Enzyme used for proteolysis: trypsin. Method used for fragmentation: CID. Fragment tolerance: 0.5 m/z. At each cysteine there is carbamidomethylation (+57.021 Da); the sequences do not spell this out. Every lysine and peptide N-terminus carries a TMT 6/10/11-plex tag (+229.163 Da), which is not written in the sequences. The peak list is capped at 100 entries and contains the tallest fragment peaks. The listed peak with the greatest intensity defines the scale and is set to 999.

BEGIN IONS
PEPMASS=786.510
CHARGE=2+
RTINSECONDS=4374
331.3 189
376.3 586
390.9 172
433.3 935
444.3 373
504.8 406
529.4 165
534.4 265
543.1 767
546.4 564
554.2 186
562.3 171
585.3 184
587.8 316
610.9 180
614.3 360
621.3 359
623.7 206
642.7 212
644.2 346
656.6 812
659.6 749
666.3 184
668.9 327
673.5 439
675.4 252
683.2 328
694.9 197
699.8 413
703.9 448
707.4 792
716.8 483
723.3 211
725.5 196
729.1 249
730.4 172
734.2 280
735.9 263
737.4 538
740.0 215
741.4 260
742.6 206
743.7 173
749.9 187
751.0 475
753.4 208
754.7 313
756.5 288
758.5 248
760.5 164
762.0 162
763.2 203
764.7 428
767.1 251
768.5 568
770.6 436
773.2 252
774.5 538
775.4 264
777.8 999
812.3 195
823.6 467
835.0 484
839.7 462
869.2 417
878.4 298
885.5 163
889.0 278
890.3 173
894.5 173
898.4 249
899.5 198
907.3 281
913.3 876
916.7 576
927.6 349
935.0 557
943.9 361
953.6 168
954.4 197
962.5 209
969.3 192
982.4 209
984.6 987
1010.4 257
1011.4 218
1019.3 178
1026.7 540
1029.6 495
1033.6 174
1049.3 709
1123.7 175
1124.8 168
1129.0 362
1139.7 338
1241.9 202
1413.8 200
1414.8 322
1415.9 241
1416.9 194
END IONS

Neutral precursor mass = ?
1571.005 Da, the result of (m/z minus 1.00728) times 2.

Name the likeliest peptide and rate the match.
TIVLQEIIGK
Est. probability: 99%
Close rivals: none

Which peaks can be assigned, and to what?
331.3 [b1] | 376.3 [y1] | 433.3 [y2] | 444.3 [b2] | 529.4 [y3-NH3] | 546.4 [y3] | 621.3 [y9^2+] | 656.6 [b4] | 659.6 [y4] | 777.8 [prec-H2O^2+] | 916.7 [y6] | 1026.7 [b7] | 1029.6 [y7] | 1129.0 [y8] | 1139.7 [b8] | 1241.9 [y9]

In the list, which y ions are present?
y1, y2, y3, y4, y6, y7, y8 and y9.

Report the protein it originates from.
Activin receptor type-1B (ACVR1B, P36896), residues 206 to 215.

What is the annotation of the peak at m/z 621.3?
That's y9^2+ at m/z 621.3, in other words the last 9 residues (IVLQEIIGK), charge 2+.